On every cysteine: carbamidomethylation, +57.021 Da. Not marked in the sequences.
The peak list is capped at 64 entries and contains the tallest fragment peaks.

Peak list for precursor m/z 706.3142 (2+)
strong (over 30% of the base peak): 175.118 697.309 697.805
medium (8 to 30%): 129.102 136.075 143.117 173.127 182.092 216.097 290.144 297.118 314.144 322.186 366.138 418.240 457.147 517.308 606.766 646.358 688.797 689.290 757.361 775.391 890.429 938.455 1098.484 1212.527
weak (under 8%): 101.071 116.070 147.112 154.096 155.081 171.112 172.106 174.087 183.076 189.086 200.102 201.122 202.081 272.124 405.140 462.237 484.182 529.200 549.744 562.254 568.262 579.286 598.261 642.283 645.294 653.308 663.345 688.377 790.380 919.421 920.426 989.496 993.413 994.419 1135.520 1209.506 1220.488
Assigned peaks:
175.12	y1 +R
290.14	y2 +D
418.24	y3 +K
517.31	y4 +V
775.39	y6 +EE
938.46	y7 +Y
1098.48	y8 +C
549.74	y8++
1212.53	y9 +N
606.77	y9++
642.28	y10++ +A
200.10	b2 +QA
314.14	b3 +N
182.09	b2-H2O
183.08	b2-NH3
297.12	b3-NH3
457.15	b4-NH3
1220.49	b10-NH3
101.07	a1
172.11	a2
697.31	precursor-H2O++
697.81	precursor-NH3++
136.08	imm(Y)
Shortlist: {"QANCYEEVKDR": "99%"}
Modified residues: only the fixed ones
Formula: C57H90N18O22S
Calculated mass: 1410.6198 Da
Matched intensity: 59%
Protein match: Cofilin-1 (CFL1, P23528)
Position in protein: 136-146

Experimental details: Sample from Homo sapiens. Experimental condition: material: glioblastoma cell line cells. Dissociation method: HCD.